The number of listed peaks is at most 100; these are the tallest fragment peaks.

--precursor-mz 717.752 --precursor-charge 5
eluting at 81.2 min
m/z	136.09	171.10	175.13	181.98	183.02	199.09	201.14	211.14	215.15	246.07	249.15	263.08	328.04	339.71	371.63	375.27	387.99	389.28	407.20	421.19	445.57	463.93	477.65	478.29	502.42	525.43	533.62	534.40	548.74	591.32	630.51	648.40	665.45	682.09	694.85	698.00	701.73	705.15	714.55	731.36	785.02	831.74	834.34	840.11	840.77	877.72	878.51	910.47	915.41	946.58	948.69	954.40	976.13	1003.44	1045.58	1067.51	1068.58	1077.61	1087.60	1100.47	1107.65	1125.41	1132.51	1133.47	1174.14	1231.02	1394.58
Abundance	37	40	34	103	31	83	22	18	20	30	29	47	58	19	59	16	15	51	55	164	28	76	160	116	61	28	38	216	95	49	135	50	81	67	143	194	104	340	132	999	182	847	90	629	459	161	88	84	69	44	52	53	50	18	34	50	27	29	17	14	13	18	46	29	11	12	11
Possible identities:
#1 DM(ox)GEHRVILPDDVRDFIEHLDRPPGSSYFR - 90%
Modified residues: oxidation on M2 | Chemical formula: C157H238N46O49S | Theoretical neutral mass: 3583.7266 Da | Share of listed intensity explained: 40% | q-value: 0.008 | Protein match: Rab-like protein 6 (Rabl6, Q5U3K5) | Residues: 179-208 | Protein's organism: Mus musculus | Order not fixed by the main ion series: D1-M2, G3-R6, V7-I8, P10-D12, V13-E18, H19-L20, D21-R22, P24-F29
Identified fragments:
mz,ion
731.36,y18(3+)
840.11,y21(3+)
534.40,b9(2+)
698.00,b12(2+)
421.19,b7(2+) or a4
477.65,b8(2+)
910.47,y8
371.63,b6(2+)
407.20,y7(2+)
954.40,b8
1067.51,b9
591.32,y10(2+)
263.08,b2
136.09,immonium Y
175.13,y1
1077.61,b18(2+)
1068.58,b9 13C

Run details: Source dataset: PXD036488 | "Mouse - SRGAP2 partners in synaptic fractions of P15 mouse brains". In terms of species, the sample is from Mus musculus. Conditions of this sample: strain: Swiss; material: brain synaptic membrane fraction; time: postnatal day 15; extract: co-immunoprecipitation, on-bead tryptic digest. The enzyme used for digestion was trypsin. MS instrument: Orbitrap Fusion | fragmentation: HCD. Fragment masses are of low resolution, good to about 0.5 m/z.